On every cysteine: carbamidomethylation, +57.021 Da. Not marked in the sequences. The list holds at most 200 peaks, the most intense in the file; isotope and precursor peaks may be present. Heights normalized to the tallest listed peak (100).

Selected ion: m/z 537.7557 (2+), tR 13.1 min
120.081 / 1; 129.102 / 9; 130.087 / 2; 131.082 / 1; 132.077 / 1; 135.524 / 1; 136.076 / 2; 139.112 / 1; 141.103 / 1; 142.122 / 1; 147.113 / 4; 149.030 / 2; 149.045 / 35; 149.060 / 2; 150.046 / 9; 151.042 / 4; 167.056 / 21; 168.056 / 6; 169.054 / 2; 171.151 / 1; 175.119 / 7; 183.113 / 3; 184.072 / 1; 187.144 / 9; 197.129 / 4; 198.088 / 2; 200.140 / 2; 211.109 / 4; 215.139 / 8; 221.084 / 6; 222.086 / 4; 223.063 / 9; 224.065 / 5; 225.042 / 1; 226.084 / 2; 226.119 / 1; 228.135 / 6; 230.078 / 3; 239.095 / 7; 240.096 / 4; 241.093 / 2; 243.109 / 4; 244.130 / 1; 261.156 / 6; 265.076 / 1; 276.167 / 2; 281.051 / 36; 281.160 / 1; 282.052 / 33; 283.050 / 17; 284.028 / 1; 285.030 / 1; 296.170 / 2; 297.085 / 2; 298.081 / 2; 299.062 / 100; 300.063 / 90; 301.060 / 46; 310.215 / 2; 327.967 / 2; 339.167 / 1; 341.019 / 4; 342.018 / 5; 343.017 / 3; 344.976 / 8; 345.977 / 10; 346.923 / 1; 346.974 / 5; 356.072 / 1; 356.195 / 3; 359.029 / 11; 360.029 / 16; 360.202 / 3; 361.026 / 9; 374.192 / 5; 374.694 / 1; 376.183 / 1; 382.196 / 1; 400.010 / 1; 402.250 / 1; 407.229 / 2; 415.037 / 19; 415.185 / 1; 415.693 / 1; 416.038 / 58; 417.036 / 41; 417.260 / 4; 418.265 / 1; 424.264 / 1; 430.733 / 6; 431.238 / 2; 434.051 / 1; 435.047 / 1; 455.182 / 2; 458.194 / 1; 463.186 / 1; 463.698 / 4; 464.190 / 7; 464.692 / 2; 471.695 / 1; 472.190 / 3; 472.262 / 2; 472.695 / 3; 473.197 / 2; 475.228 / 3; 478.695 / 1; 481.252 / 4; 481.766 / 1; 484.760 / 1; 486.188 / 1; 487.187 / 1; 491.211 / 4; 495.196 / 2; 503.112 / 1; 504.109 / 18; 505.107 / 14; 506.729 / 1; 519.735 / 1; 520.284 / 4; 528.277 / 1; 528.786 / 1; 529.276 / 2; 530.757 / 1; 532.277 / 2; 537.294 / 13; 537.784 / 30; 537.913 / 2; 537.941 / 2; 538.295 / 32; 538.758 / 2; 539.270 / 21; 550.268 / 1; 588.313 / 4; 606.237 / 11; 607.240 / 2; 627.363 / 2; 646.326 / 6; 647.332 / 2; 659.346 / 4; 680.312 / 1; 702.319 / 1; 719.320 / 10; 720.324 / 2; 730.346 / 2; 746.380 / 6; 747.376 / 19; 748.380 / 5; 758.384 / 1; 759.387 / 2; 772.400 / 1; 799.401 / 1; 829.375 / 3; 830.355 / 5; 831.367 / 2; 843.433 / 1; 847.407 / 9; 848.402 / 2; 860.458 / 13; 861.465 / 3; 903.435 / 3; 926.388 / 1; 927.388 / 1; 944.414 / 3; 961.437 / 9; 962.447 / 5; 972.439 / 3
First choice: INQLDDDNK (prob. 90%)
Molecular formula: C43H71N13O19 | Theoretical neutral mass: 1073.4989 Da | Error: -1.9 ppm | Backbone bonds with an ion: 7 of 8 | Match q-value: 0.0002 | Precursor neutral mass: 1073.497 Da | Residues whose order the peaks leave open: I1-N2
Assignments:
y1-H2O	129.102
y1-NH3	130.087
y1	147.113
a2	200.140
b2-NH3	211.109
b2	228.135
y2-NH3	244.130
y2	261.156
b3-NH3	339.167
b3	356.195
y3	376.183
y7-H2O++	415.185
y4-H2O	473.197
y4	491.211
y5	606.237
y5 isotope	607.240
y6	719.320
y6 isotope	720.324
y7-H2O	829.375
y7-NH3	830.355

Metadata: enzyme=trypsin. Instrument: LTQ Orbitrap Elite, HCD.